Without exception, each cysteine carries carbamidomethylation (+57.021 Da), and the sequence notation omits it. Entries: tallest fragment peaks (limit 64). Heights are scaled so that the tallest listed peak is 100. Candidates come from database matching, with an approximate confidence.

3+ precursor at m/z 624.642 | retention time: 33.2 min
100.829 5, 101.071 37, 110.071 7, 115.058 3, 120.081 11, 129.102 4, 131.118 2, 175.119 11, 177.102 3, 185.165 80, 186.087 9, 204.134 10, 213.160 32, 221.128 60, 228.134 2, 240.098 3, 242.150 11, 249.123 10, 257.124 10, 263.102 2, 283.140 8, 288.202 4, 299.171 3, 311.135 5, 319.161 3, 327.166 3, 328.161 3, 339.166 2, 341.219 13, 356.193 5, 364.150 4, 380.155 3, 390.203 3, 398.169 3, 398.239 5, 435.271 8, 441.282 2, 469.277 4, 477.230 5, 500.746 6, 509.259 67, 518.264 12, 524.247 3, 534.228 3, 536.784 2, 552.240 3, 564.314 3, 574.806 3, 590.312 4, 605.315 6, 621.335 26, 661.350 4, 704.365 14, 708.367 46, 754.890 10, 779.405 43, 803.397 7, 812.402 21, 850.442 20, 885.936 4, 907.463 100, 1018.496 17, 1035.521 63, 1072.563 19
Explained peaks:
204.134: y2
319.161: y3
477.230: y5
590.312: y6
661.350: y7
1072.563: y11
536.784: y11²⁺
605.315: y12²⁺
704.365: y14²⁺
754.890: y15²⁺
812.402: y16²⁺
885.936: y17²⁺
249.123: b2
364.150: b3
129.102: y1-H2O
803.397: y16-H2O²⁺
221.128: a2
110.071: imm(H)
120.081: imm(F)
Assignment: TFDTPTHPNSLALSADGK
Match confidence: 0.99
Next best: n/a
Mods: none
Elemental formula: C81H126N22O29
Calculated mass: 1870.9061 Da
Matched intensity: 23%
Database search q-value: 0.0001
Neutral mass: 1870.904 Da

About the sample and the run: Protease used: trypsin. The mass spectrometer used was Orbitrap Exploris 480, with HCD as the fragmentation method.